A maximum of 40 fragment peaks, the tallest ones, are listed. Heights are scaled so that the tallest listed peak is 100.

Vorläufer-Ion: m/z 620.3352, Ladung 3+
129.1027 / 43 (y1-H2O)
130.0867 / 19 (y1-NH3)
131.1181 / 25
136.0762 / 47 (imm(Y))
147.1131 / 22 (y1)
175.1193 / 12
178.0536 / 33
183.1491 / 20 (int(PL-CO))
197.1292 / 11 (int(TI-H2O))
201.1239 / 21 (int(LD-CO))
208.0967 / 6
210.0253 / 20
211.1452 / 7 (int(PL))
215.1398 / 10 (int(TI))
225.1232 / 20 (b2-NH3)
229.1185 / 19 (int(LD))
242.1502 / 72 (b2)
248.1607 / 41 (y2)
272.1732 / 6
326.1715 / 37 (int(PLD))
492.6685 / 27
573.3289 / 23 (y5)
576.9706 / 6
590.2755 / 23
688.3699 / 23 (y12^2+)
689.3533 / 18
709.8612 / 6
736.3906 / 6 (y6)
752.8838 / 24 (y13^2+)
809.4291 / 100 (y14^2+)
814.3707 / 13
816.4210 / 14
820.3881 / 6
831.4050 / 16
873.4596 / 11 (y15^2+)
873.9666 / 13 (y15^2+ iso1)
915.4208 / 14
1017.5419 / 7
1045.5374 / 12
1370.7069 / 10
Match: IQIEGRPDTIYPLDTK 99%
Molecular formula: C83H135N21O27 | Monoisotopic mass: 1857.9836 Da | Precursor error: +0.1 ppm | Intensity explained: 68% | Protein: Putative rho GDP-dissociation inhibitor 1 (rdiA, Q95UQ1) | Organism: Dictyostelium discoideum | Observed mass: 1857.984 Da | Order not fixed by the main ion series: G5-I10, P12-D14

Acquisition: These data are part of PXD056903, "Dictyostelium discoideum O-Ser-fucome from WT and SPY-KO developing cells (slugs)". The sample derives from Dictyostelium discoideum. Recorded for this sample: strain: AX3; genotype: wild type; treatment: immunoprecipitation with anti-O-Ser-fucose antibody; extract: anti-FOS immunoprecipitate. Peptides were produced with trypsin as the protease. Fragmentation: HCD; instrument: Q Exactive Plus.